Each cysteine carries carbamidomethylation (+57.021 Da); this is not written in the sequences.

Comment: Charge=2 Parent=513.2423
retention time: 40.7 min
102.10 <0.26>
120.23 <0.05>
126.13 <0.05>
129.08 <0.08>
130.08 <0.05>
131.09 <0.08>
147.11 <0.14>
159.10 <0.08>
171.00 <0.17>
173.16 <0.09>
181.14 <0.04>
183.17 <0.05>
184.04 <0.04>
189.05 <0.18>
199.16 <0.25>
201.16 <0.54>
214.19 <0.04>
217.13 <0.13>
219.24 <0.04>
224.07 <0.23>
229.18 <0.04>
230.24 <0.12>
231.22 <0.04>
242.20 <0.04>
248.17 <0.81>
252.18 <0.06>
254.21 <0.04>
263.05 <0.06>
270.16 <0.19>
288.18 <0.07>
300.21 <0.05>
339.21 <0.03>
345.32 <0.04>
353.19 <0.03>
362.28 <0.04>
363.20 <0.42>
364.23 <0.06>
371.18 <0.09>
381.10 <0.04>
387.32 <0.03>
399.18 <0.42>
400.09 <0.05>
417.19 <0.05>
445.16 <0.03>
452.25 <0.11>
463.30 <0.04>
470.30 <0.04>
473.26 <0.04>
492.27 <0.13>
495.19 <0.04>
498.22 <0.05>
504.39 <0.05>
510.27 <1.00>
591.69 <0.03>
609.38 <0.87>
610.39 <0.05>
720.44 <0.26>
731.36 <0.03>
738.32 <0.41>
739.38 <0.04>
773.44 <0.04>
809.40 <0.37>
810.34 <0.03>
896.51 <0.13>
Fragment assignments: 147.11 (y1 +K), 248.17 (y2 +T), 363.20 (y3 +D), 510.27 (y4 +F), 609.38 (y5 +V), 738.32 (y6 +E), 809.40 (y7 +A), 896.51 (y8 +S), 217.13 (b2 +ES), 288.18 (b3 +A), 417.19 (b4 +E), 129.08 (y1-H2O), 230.24 (y2-H2O), 492.27 (y4-H2O), 720.44 (y6-H2O), 199.16 (b2-H2O), 270.16 (b3-H2O), 399.18 (b4-H2O), 498.22 (b5-H2O), 102.10 (a1), 189.05 (a2), 120.23 (Imm-F), 364.23 (y3 isotope), 400.09 (b4-H2O isotope), 610.39 (y5 isotope), 739.38 (y6 isotope), 810.34 (y7 isotope)
Likeliest peptide: ESAEVFDTK
Confidence in the match: 0.99
Alternative assignments: none in contention
Elemental formula: C44H68N10O18
Theoretical neutral mass: 1024.4713 Da
Share of listed intensity explained: 72%
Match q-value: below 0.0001
Stretches of unproven order: none

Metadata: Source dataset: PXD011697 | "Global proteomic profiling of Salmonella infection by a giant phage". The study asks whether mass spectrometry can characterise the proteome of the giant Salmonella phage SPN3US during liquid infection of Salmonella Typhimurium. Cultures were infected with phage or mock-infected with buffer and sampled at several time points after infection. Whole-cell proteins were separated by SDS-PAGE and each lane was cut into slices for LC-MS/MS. Sample details: organism: Salmonella enterica serovar Typhimurium; material: cells; medium: M9CA medium with glucose. Proteins were subjected to digestion with trypsin. The experiment used Orbitrap Fusion Lumos as its mass spectrometer. Expect fragment mass errors of up to 0.5 m/z.